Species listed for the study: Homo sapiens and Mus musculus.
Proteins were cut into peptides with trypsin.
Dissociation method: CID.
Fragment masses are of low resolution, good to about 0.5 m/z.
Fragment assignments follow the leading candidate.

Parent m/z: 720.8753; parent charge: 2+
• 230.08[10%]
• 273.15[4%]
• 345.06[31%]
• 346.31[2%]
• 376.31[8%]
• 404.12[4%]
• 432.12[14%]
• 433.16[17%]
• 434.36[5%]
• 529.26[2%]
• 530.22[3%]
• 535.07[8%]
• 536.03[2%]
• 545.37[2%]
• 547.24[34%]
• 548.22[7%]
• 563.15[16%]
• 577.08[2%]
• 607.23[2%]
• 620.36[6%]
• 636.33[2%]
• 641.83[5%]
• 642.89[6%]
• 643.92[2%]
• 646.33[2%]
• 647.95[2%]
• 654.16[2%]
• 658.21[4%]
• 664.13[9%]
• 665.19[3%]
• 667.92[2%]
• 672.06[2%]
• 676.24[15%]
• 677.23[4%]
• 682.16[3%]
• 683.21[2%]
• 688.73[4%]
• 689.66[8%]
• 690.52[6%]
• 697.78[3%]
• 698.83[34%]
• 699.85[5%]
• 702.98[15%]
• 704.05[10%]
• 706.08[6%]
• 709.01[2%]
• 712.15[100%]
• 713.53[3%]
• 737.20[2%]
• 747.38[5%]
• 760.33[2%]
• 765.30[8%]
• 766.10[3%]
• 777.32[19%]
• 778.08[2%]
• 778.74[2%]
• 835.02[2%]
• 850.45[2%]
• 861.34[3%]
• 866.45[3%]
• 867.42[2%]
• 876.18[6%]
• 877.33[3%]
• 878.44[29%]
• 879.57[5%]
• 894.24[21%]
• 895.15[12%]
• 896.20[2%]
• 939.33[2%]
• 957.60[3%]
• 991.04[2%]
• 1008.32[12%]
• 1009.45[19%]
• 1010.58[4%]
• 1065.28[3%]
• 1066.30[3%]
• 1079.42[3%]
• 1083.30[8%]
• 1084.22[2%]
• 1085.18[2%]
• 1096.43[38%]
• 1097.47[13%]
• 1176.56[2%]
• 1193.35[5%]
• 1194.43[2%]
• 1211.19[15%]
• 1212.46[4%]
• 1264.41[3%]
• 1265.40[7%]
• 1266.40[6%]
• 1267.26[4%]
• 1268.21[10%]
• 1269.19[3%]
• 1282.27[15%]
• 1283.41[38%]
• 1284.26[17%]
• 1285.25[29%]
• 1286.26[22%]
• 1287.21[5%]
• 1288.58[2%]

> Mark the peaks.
{"345.06": "b1", "376.31": "y1", "404.12": "a2", "432.12": "b2", "433.16": "y2", "529.26": "y3-H2O", "530.22": "y3-NH3", "535.07": "a3", "547.24": "y3", "548.22": "y3 isotope", "563.15": "b3", "658.21": "y4-H2O", "664.13": "b4", "665.19": "b4 isotope", "676.24": "y4", "677.23": "y4 isotope", "712.15": "precursor-H2O²⁺", "765.30": "b5", "766.10": "b5 isotope", "777.32": "y5", "861.34": "y6-NH3", "878.44": "y6", "879.57": "y6 isotope", "894.24": "b6", "895.15": "b6 isotope", "1008.32": "b7", "1009.45": "y7", "1010.58": "y7 isotope", "1065.28": "b8", "1079.42": "y8-NH3", "1096.43": "y8", "1097.47": "y8 isotope"}

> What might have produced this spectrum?
(+229.16)-DSMTTENGK(+229.16)
Conf.: 99%
Competing matches: none

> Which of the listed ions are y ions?
y1, y2, y3, y4, y5, y6, y7 and y8.

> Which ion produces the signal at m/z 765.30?
m/z: 765.30 | Ion: b5 | Description: the first 5 residues (DSMTT), charge 1+

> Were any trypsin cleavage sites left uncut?
None.

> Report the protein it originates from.
Adenylate cyclase type 2 (ADCY2, Q08462, Homo sapiens), residues 514 to 522 (shared; other genes: 1).